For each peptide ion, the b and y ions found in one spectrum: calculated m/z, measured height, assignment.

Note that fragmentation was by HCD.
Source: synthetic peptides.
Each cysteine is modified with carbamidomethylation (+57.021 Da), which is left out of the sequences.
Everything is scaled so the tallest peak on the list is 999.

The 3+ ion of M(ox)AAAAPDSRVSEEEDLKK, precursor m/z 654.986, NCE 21
837.421|999 y15^2
872.939|679 y16^2
766.384|639 y13^2
660.344|529 y11^2
219.080|509 b2
801.902|430 y14^2
290.117|350 b3
432.191|270 b5
361.154|210 b4
644.271|140 b7
908.458|100 y17^2
908.923|70 b17^2
788.333|50 b15^2
147.113|40 y1
388.292|30 y3
601.777|20 b12^2
844.875|20 b16^2

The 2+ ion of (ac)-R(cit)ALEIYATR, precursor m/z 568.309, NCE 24
936.515|999 y8
200.103|480 b1
752.394|480 y6
271.140|330 b2
865.478|330 y7
623.351|310 y5
510.267|260 y4
347.204|100 y3
384.224|80 b3
513.267|70 b4
175.119|30 y1
276.167|30 y2
433.243|30 y7^2

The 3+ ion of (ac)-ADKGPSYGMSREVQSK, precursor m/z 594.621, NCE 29
713.343|999 y13^2
684.832|370 y12^2
234.145|90 y2
777.391|80 y14^2
414.198|60 b4
147.113|50 y1
774.859|50 b14^2
834.904|50 y15^2
592.790|40 y10^2
710.830|40 b13^2
818.368|40 b8
1192.542|40 b11
636.306|30 y11^2
661.296|30 b12^2
1021.510|30 y9
229.082|20 b2
357.177|20 b3
362.203|20 y3
461.272|20 y4
511.251|20 b5
596.774|20 b11^2
833.448|20 y7
1271.605|20 y11
964.488|10 y8